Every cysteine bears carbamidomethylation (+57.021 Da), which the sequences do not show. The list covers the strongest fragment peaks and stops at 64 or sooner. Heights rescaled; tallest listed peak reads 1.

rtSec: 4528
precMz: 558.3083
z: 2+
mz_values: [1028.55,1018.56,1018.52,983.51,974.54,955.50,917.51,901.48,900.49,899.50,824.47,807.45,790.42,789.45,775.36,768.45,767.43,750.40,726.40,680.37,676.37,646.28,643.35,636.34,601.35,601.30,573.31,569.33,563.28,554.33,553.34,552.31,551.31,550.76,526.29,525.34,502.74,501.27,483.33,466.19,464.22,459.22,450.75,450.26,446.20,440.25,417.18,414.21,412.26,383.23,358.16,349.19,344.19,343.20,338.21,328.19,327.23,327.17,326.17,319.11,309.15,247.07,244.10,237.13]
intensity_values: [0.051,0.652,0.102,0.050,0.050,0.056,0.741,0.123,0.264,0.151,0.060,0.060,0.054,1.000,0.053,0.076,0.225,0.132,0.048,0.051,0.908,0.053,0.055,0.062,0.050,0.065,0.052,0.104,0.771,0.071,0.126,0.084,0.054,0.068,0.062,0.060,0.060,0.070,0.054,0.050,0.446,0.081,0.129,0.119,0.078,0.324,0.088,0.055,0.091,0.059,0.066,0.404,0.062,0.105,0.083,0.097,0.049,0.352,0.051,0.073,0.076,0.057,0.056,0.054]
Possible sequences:
#1 PTQLLVDMAK (confidence 99%)
Mods: none | Elemental formula: C49H86N12O15S | Precursor mass error: -3.2 ppm | Explained intensity: 75% | Cleavages seen: 7 of 9 | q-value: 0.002 | Cleavage: one end was not made by the enzyme
Annotated peaks:
247.07  internal-DM
309.15  b3-H2O
327.17  b3
343.20  internal-TQL
349.19  y3
412.26  a4
417.18  internal-VDMA
440.25  b4
446.20  y4-H2O
450.26  y8-H2O 2+
450.75  y8-NH3 2+
459.22  internal-LVDM
464.22  y4
501.27  y9-NH3 2+
525.34  a5
553.34  b5
563.28  y5
676.37  y6
750.40  b7-NH3
767.43  b7
789.45  y7
899.50  y8-H2O
900.49  y8-NH3
917.51  y8
1018.56  y9

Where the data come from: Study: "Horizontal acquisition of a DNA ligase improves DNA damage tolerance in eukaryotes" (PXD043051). The analysed material came from Adineta vaga. Recorded for this sample: material: whole animal soluble protein extract. Digestion of the proteins employed trypsin. MS instrument: timsTOF Pro.